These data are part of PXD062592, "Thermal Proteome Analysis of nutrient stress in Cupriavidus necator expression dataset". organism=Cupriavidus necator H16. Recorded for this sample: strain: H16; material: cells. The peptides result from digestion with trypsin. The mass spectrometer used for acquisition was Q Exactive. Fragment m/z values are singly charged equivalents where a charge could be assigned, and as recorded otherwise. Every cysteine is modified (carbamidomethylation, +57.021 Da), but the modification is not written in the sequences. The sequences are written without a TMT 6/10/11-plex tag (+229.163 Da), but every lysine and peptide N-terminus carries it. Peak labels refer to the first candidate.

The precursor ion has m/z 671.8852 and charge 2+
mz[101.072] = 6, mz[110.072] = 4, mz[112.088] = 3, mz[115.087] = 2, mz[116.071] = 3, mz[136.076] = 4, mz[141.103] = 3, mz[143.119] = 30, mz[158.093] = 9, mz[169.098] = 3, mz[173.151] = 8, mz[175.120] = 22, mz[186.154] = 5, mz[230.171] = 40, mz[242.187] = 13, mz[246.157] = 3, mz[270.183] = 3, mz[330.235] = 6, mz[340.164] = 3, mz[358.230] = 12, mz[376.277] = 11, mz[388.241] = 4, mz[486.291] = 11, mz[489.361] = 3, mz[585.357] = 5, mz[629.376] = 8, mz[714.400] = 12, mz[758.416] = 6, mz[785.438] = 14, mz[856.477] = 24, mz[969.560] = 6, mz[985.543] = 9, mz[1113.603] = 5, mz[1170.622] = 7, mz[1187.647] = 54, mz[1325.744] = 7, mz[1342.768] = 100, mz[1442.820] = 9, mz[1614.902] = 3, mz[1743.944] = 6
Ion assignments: 101.072 imm Q | 112.088 imm R-NH3 | 158.093 y1-NH3 | 175.120 y1 | 230.171 intact tag | 246.157 y2 | 330.235 a1 | 358.230 b1 | 486.291 b2 | 585.357 b3 | 629.376 y6 | 714.400 b4 | 758.416 y7 | 785.438 b5 | 856.477 b6 | 969.560 b7 | 985.543 y9 | 1342.768 p
Proposed peptide: QQVEAALQAR
Estimated confidence: 0.99
Mods: only the fixed ones
Chemical formula: C54[13C]4H100N17[15N]O18
Error: -0.7 ppm
Share of listed intensity explained: 61%
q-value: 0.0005
From protein: Phenylalanine--tRNA ligase alpha subunit (pheS, Q0KBY9)
Position in protein: 66-75
Protein's organism: Cupriavidus necator
Residues the ladder does not order: none